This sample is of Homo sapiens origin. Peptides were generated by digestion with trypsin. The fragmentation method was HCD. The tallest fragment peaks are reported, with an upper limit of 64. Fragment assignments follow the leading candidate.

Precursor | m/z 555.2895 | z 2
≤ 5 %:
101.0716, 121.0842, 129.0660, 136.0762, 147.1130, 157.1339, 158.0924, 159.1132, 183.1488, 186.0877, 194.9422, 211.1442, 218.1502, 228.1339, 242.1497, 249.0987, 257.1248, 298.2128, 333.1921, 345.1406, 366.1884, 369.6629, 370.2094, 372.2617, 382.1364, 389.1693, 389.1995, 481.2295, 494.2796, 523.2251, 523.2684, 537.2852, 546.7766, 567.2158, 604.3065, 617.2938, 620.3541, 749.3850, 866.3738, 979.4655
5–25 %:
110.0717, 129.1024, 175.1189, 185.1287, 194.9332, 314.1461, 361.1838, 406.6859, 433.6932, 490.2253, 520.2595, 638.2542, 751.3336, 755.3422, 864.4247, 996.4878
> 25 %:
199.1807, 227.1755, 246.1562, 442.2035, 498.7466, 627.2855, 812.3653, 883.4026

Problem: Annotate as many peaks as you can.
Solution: 883.4026 y8; 246.1562 y2; 199.1807 a2; 442.2035 y8^2; 812.3653 y7; 498.7466 y9^2; 227.1755 b2; 627.2855 y5; 406.6859 y7^2; 996.4878 y9; 864.4247 b8; 490.2253 y4; 110.0717 H immonium; 175.1189 y1; 361.1838 y3; 433.6932 y8-NH3^2; 314.1461 y5^2; 755.3422 y6; 185.1287 int(LA); 382.1364 int(HED); 866.3738 y8-NH3; 369.6629 y6-NH3^2; 370.2094 int(LAGQ); 101.0716 Q immonium; 257.1248 int(AGQ); 157.1339 int(LA-CO); 620.3541 b6; 298.2128 b3; 158.0924 y1-NH3; 979.4655 y9-NH3; 129.0660 int(AG); 242.1497 int(LAG); 546.7766 prec-NH3^2; 186.0877 int(GQ)

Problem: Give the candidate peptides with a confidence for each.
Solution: ILAGQHEDAR (prob. 0.99)

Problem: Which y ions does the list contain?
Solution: y1, y2, y3, y4, y5, y6, y7, y8 and y9.

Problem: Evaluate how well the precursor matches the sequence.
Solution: The deviation from the calculated m/z of 555.2885 is +1.7 ppm.

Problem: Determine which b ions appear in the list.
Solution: b2, b3, b6 and b8.

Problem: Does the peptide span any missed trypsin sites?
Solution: Zero.